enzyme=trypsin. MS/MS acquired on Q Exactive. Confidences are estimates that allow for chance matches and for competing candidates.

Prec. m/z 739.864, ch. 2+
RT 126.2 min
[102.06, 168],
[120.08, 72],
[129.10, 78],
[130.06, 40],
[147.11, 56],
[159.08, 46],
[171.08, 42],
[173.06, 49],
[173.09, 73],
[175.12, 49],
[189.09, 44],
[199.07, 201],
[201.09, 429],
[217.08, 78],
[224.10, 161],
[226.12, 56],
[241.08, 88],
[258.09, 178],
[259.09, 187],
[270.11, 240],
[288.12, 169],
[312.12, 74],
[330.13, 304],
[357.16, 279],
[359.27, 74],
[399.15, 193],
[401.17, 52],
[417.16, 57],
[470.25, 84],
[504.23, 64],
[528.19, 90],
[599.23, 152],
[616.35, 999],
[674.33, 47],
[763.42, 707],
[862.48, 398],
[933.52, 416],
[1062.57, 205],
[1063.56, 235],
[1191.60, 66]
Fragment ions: 102.06 -> a1, 120.08 -> F immonium, 129.10 -> y1-H2O, 147.11 -> y1, 159.08 -> int(SA), 173.09 -> int(AE-CO), 189.09 -> a2, 199.07 -> b2-H2O, 201.09 -> int(AE), 217.08 -> b2, 241.08 -> int(EE-H2O), 258.09 -> int(PC[Carbamidomethyl]), 259.09 -> int(EE), 270.11 -> b3-H2O, 288.12 -> b3, 312.12 -> int(AEE-H2O), 330.13 -> int(AEE), 357.16 -> int(PC[Carbamidomethyl]V), 359.27 -> y3, 399.15 -> b4-H2O, 417.16 -> b4, 470.25 -> int(PC[Carbamidomethyl]VL), 504.23 -> int(VFPC[Carbamidomethyl]), 528.19 -> b5-H2O, 599.23 -> b6-H2O, 616.35 -> y5, 763.42 -> y6, 862.48 -> y7, 933.52 -> y8, 1062.57 -> y9, 1063.56 -> y9 13C, 1191.60 -> y10
Possible sequences:
1. ESAEEAVFPC[Carbamidomethyl]VLK 99%
Modifications: carbamidomethylation on C10
Molecular formula: C65H103N15O22S
Calculated monoisotopic mass: 1477.7123 Da
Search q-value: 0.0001
Neutral mass: 1477.713 Da
Order not fixed by the main ion series: E1-S2, P9-C10, V11-L12